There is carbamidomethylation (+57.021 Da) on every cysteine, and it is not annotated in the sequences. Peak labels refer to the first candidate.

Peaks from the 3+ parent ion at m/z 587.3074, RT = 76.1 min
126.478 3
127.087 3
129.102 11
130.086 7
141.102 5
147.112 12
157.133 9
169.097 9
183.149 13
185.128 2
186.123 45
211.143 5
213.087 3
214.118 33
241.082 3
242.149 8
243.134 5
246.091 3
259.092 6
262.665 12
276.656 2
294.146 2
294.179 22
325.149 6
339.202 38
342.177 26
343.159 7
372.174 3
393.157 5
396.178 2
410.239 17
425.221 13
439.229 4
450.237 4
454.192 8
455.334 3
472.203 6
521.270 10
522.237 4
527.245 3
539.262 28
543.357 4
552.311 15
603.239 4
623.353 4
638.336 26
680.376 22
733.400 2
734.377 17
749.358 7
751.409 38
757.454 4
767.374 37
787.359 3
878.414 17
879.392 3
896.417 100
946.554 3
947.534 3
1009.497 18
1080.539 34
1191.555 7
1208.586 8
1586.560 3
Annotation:
896.417 → y7
186.123 → a2
751.409 → b7
339.202 → internal QPI
767.374 → y6
1080.539 → y9
214.118 → b2
539.262 → y4
638.336 → y5
342.177 → b3
680.376 → b6
294.179 → y2
1009.497 → y8
734.377 → b7-NH3
878.414 → y7-H2O
410.239 → internal PIQA
552.311 → b5
425.221 → y3
183.149 → internal PI-CO
147.112 → y1
129.102 → y1-H2O
157.133 → internal AI-CO
1208.586 → y10
242.149 → internal IQ
343.159 → internal EVN
1191.555 → y10-NH3
749.358 → y6-H2O
130.086 → y1-NH3
472.203 → internal EEVN
259.092 → internal EE
325.149 → b3-NH3
393.157 → internal NMF
243.134 → internal IE
211.143 → internal PI
522.237 → y4-NH3
439.229 → b4
241.082 → internal EE-H2O
879.392 → y7-NH3
246.091 → internal NM
372.174 → internal IEE
733.400 → b7-H2O
185.128 → internal AI
Peptide call: NVQPIQAIEEVNMFK (near certain)
Mods: none | Elemental formula: C78H126N20O24S | Calculated monoisotopic mass: 1758.8975 Da | Precursor mass error: +1.7 ppm | Share of listed intensity explained: 88% | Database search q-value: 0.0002 | Protein match: Nascent polypeptide-associated complex subunit beta (SMACR_02877, A0A8S8ZTW5) | Position in protein: 54-68 | Species: Sordaria macrospora | Residues whose order the peaks leave open: N1-V2

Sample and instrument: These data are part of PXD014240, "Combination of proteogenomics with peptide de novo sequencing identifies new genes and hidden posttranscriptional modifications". The sample material stems from Sordaria macrospora. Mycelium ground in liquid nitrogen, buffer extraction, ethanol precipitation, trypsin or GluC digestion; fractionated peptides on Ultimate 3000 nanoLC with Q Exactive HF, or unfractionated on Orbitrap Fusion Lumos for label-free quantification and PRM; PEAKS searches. enzyme=trypsin.